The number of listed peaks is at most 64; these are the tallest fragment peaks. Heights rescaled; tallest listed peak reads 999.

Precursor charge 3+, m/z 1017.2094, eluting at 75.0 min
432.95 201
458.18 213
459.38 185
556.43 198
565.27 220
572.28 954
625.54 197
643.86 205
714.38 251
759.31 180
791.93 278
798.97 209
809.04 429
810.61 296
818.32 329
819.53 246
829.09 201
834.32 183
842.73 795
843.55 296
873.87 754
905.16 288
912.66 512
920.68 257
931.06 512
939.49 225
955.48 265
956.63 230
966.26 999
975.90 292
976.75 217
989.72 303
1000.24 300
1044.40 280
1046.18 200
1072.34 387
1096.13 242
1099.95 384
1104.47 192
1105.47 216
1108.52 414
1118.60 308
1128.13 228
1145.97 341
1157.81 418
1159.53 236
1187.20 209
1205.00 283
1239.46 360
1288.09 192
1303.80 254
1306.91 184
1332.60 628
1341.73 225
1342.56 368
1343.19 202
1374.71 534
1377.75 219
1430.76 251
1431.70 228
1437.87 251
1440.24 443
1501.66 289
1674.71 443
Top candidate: EHVPQ(deam)LLLLLM(ox)AGPSEDAYLQAANALVR, 45% or EHVPQLLLLLM(ox)AGPSEDAYLQAANALVR with an M+1 precursor, 15% or EHVPQ(deam)LLLLLMAGP(ox)SEDAYLQAANALVR, 15% or EHVP(ox)Q(deam)LLLLLMAGPSEDAYLQAANALVR, 10%
Protein: Collagen alpha-3(VI) chain (Col6a3, E9PWQ3)
Matched peaks (best match): 966.26 is b18^2, 572.28 is y5, 873.87 is y17^2 or b16^2, 1332.60 is b25^2, 931.06 is b17^2, 1674.71 is y16, 809.04 is b15^2, 1157.81 is b10, 1342.56 is y25^2, 1239.46 is b23^2, 818.32 is b7, 1118.60 is y10, 1044.40 is b9, 955.48 is y9, 714.38 is y7, 1159.53 is b21-H2O^2, 458.18 is y4, 829.09 is y16-H2O^2, 1104.47 is b20^2

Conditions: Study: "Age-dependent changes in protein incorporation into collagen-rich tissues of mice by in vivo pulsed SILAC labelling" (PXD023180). In terms of species, the sample is from Mus musculus. The sample: treatment: pulsed SILAC heavy lysine diet. Proteolysis was carried out with trypsin. The method of fragmentation was CID. Expect fragment mass errors of up to 0.5 m/z.